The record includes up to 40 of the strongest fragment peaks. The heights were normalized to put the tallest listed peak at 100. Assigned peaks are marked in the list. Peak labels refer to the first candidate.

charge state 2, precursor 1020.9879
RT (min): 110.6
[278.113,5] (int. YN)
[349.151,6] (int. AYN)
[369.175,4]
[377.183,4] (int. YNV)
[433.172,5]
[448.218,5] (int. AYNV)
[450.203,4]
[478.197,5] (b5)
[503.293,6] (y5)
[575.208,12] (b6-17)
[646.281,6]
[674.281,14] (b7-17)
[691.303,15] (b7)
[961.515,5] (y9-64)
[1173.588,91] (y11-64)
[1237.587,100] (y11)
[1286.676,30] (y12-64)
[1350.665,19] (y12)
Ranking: {"AGDAYNVIPDEVM(ox)FGGTIR": 0.60}

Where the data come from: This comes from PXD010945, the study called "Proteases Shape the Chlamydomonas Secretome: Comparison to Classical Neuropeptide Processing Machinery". Sample from Chlamydomonas reinhardtii. Experimental condition: material: soluble secretome of mating gametes; extract: SDS-PAGE gel slice, tryptic digest. Digest: trypsin. What were the spectra measured on? Orbitrap Fusion.